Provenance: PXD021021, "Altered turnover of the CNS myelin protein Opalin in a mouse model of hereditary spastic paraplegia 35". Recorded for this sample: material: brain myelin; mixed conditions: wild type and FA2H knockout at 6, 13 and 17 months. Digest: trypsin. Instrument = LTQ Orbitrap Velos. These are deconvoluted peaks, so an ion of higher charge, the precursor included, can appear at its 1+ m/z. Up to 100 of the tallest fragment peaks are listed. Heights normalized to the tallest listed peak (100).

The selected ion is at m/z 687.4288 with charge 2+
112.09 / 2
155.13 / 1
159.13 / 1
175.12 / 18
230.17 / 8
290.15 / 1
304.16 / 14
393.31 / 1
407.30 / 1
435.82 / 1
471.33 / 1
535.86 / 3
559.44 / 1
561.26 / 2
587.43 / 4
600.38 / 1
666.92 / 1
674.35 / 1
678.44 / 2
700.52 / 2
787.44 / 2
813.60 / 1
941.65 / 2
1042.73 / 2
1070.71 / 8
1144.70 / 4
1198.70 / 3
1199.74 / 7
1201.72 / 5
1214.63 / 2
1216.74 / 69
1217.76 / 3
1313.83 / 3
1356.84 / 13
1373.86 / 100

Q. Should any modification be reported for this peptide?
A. Yes. What should be reported: a TMT 6/10/11-plex tag on the N-terminus and a TMT 6/10/11-plex tag on K1.

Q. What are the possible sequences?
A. [+229.1629]-K[+229.1629]LLGAEER 99%

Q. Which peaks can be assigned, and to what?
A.
  112.09 imm(R-NH3)
  175.12 y1
  230.17 whole tag
  304.16 y2
  435.82 b4^2
  471.33 b5^2
  535.86 b6^2
  559.44 a1
  561.26 y5
  587.43 b1
  600.38 b7^2
  674.35 y6
  678.44 prec-H2O^2
  700.52 b2
  787.44 y7
  813.60 b3
  941.65 b5
  1070.71 b6
  1199.74 b7
  1373.86 prec

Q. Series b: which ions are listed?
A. b1, b2, b3, b4, b5, b6 and b7.